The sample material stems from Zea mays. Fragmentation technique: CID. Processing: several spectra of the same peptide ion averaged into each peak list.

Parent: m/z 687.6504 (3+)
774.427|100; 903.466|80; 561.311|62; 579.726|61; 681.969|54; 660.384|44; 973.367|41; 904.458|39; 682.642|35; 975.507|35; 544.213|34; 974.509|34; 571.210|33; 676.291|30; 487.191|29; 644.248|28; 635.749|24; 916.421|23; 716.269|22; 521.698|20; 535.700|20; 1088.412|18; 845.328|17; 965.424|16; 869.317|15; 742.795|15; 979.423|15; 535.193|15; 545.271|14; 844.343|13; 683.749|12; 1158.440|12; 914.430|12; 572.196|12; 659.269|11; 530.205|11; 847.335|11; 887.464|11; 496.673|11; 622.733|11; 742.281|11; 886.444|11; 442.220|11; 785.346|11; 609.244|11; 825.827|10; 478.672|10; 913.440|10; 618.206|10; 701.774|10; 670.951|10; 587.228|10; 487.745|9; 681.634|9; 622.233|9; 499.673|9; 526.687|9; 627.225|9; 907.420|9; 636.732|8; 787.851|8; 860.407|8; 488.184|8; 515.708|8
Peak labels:
561.311  y5
660.384  y6
774.427  y7
903.466  y8
974.509  y9
487.745  y9²⁺
916.421  y16²⁺
587.228  b5
716.269  b6
844.343  b7
973.367  b8
487.191  b8²⁺
544.213  b9²⁺
1158.440  b10
579.726  b10²⁺
644.248  b11²⁺
886.444  y8-NH3
907.420  y16-H2O²⁺
965.424  y17-NH3²⁺
478.672  b8-NH3²⁺
535.193  b9-H2O²⁺
535.700  b9-NH3²⁺
571.210  b10-NH3²⁺
635.749  b11-NH3²⁺
742.281  b13-NH3²⁺
681.634  precursor-H2O³⁺
681.969  precursor-NH3³⁺
442.220  int. NVDI
904.458  y8+i
975.507  y9+i
Matches:
* NDNKDEQENAENVDIVSK - secure, 99%
Molecular formula: C82H133N25O37; Backbone bonds with an ion: 10 of 17; Order not shown by the fragments: N1-D2, N3-D5, D14-K18